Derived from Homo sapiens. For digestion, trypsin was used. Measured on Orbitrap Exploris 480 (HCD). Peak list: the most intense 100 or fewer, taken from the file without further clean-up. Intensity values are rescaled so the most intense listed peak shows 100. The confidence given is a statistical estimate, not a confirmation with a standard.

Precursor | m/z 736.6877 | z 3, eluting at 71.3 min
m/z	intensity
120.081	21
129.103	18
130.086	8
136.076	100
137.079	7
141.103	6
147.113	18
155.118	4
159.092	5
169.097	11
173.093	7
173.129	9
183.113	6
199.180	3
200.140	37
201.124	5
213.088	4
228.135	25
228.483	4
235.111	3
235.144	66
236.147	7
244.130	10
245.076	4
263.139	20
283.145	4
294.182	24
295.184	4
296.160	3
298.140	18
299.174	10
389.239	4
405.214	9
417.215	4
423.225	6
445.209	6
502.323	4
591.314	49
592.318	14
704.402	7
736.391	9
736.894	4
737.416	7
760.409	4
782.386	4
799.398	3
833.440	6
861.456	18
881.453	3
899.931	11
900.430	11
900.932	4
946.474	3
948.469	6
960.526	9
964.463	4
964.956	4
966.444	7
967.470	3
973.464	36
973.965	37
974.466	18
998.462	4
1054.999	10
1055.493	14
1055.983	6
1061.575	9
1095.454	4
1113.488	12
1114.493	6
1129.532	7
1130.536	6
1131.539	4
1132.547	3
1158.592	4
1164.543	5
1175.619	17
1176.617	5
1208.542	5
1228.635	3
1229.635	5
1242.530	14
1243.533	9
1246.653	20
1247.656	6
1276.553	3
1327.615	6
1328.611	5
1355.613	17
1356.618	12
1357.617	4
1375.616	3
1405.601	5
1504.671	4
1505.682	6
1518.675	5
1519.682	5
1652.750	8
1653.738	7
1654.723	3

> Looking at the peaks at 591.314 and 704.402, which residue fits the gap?
Here the gap is 113.088, a match for leucine or isoleucine (L/I) with its residue mass of 113.084.

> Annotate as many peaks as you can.
147.113 → y1 +K
294.182 → y2 +F
423.225 → y3 +E
591.314 → y5 +PA
296.160 → y5 2+
704.402 → y6 +L
833.440 → y7 +E
948.469 → y8 +D
1164.543 → y10 +SE
1327.615 → y11 +Y
899.931 → y15 2+
973.464 → y16 2+ +F
1054.999 → y17 2+ +Y
263.139 → b2 +VY
881.453 → b7
1375.616 → b11
1504.671 → b12 +E
129.103 → y1-H2O
130.086 → y1-NH3
405.214 → y3-H2O
964.463 → y16-H2O 2+
235.144 → a2
141.103 → int PA-CO
169.097 → int PA
235.111 → int FS
245.076 → int ED
298.140 → int PAE
445.209 → int PAEF
120.081 → imm. F
136.076 → imm. Y
137.079 → imm. Y isotope
236.147 → a2 isotope
295.184 → y2 isotope
592.318 → y5 isotope
900.430 → y15 2+ isotope
900.932 → y15 2+ 2nd isotope
964.956 → y16-H2O 2+ isotope
973.965 → y16 2+ isotope
974.466 → y16 2+ 2nd isotope
1055.493 → y17 2+ isotope
1328.611 → y11 isotope
1505.682 → b12 isotope

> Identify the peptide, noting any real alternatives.
VYFSDRLYSEDELPAEFK
How sure: 99%
Further peaks fit a co-eluting peptide: NLANTVTEEILEK, charge 2, m/z 737.39; its peaks: b2 228.135, b3 299.174, y3 389.239, y4 502.323, y6 760.409, y7 861.456, y8 960.526, y9 1061.575, y10 1175.619, y11 1246.653